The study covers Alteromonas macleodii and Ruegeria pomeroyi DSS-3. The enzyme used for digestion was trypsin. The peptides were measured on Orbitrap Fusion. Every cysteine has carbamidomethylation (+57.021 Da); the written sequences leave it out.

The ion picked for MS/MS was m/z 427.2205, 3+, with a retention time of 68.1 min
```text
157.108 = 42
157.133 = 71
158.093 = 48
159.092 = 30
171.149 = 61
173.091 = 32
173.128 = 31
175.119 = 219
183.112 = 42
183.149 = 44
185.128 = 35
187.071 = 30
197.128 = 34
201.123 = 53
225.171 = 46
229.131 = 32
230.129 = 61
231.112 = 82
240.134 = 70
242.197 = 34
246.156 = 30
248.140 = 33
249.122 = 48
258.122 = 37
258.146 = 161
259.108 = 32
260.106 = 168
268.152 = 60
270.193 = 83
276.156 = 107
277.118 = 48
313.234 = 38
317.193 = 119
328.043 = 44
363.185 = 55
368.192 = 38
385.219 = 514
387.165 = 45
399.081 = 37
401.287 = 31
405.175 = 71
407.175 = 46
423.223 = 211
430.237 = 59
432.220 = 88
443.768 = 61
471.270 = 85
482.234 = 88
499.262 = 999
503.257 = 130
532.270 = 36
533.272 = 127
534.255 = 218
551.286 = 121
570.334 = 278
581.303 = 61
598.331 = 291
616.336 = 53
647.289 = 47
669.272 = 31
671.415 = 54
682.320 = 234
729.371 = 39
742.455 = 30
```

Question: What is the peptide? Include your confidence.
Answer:
1. RIDNVMQFEK (confidence 0.99)

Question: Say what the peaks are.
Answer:
mz,ion
242.197,a2
249.122,FE-CO internal
258.146,y2-H2O
259.108,FE-H2O internal
260.106,MQ internal
270.193,b2
276.156,y2
277.118,FE internal
368.192,b3-NH3
385.219,b3
387.165,QFE-H2O internal
405.175,QFE internal
407.175,MQF internal
423.223,y3
471.270,a4
482.234,b4-NH3
499.262,b4
533.272,y4-H2O
534.255,y4-NH3
551.286,y4
570.334,a5
581.303,b5-NH3
598.331,b5
682.320,y5
729.371,b6

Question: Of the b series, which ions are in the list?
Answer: b2, b3, b4, b5 and b6.

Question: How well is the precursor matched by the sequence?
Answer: We calculate m/z 427.2203, so the error is +0.5 ppm.

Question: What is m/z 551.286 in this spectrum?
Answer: m/z 551.286, ion y4, the last 4 residues (QFEK), charge 1+.

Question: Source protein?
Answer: COQ9 C-terminal domain-containing protein (SPO0230, Q5LX28, Ruegeria pomeroyi), residues 178 to 187.